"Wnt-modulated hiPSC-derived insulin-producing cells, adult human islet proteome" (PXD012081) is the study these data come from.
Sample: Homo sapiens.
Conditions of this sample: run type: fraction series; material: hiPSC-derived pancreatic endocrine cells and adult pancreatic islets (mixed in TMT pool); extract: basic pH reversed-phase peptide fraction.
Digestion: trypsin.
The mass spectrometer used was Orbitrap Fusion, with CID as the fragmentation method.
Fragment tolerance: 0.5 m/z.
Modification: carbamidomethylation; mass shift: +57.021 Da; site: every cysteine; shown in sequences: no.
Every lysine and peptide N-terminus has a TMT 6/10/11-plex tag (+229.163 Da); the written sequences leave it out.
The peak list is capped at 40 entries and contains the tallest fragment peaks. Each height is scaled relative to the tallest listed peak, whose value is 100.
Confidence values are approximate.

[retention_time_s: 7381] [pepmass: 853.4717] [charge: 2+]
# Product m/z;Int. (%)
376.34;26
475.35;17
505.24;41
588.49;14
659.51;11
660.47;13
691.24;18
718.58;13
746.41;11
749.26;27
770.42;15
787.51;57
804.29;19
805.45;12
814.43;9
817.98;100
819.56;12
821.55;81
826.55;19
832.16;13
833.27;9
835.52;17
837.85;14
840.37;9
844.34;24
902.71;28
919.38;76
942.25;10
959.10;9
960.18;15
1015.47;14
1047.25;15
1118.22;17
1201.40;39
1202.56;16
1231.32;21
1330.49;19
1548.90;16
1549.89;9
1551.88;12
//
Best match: CDWIDQAIVK 0.99
Mods: only the fixed ones
Monoisotopic mass: 1704.9275 Da
Error: +0.8 ppm
Backbone bonds with an ion: 8 of 9
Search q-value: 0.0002
Protein match: Dystonin (DST, Q03001)
Position in protein: 4728-4737
Taxon: Homo sapiens
Neutral mass: 1704.929 Da
Fragment annotation: y1 = 376.34; y2 = 475.35; b2 = 505.24; y3 = 588.49; y4 = 659.51; b3 = 691.24; y5-NH3 = 770.42; y5 = 787.51; b4 = 804.29; b4 13C = 805.45; parent-H2O 2+ = 844.34; y6 = 902.71; b5 = 919.38; y7 = 1015.47; b6 = 1047.25; b7 = 1118.22; y8 = 1201.40; y8 13C = 1202.56; b8 = 1231.32; b9 = 1330.49